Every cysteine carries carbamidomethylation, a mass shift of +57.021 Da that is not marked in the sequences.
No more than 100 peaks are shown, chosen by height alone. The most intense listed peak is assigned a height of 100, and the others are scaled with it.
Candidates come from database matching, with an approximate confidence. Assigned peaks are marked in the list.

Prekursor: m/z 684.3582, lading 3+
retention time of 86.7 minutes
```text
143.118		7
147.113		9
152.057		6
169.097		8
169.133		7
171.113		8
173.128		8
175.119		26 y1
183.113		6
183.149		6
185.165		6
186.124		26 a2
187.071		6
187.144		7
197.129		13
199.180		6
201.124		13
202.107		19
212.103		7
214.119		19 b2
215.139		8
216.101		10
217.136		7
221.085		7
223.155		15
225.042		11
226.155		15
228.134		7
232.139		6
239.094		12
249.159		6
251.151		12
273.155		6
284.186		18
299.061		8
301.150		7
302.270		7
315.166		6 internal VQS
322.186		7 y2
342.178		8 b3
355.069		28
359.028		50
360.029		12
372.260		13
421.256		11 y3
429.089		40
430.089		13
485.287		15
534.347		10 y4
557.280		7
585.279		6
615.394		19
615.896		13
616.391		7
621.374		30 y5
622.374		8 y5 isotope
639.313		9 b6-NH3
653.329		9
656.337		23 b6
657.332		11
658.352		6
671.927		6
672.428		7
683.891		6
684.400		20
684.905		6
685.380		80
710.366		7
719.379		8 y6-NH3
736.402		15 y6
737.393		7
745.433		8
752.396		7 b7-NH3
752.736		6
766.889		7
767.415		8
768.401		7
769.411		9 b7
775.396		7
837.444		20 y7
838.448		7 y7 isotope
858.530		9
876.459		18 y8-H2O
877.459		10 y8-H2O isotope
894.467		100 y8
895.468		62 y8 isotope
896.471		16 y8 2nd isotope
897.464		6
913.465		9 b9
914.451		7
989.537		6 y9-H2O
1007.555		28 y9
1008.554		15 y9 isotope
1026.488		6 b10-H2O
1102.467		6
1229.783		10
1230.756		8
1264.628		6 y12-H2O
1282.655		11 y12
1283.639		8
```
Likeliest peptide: NVQSQVIGSMIGTDSIVFR, 0.99
Modifications: none; Formula: C88H147N25O29S; Theoretical neutral mass: 2050.0517 Da; Error: +0.5 ppm; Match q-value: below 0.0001; Species: Ectocarpus siliculosus; Neutral mass: 2050.053 Da

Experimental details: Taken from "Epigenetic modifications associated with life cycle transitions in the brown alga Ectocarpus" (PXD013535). Derived from Ectocarpus siliculosus. Experimental condition: strain: Ec32; material: histones from isolated nuclei; extract: acid-extracted histones, SDS-PAGE gel band, protease digest. The digestion used trypsin. Instrument: Q Exactive HF-X, HCD.